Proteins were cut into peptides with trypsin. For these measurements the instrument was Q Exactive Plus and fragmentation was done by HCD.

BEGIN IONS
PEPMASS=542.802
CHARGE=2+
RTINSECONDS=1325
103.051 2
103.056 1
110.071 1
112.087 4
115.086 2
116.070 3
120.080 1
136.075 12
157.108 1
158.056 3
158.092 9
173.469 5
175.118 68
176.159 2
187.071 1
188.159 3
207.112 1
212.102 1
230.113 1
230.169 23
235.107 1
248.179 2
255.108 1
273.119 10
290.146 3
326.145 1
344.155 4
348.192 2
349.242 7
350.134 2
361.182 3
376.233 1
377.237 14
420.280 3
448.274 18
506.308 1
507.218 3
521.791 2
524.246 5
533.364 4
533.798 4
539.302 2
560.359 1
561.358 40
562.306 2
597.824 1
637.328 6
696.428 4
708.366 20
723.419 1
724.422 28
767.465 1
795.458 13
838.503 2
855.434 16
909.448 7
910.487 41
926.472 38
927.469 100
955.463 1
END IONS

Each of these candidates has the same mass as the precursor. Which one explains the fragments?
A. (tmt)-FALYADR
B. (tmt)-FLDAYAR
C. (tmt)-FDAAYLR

(A)

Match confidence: 99%
Assigned peaks: 175.118: y1, 290.146: y2, 361.182: y3, 524.246: y4, 637.328: y5, 708.366: y6, 377.237: b1, 448.274: b2, 561.358: b3, 724.422: b4, 795.458: b5, 910.487: b6, 157.108: y1-H2O, 158.092: y1-NH3, 273.119: y2-NH3, 344.155: y3-NH3, 507.218: y4-NH3, 349.242: a1, 420.280: a2, 533.364: a3, 696.428: a4, 767.465: a5, 533.798: parent-H2O++, 187.071: int(AD), 207.112: int(YA-CO), 235.107: int(YA), 348.192: int(ALY), 350.134: int(YAD), 112.087: imm. R-NH3, 120.080: imm. F, 136.075: imm. Y, 230.169: whole tag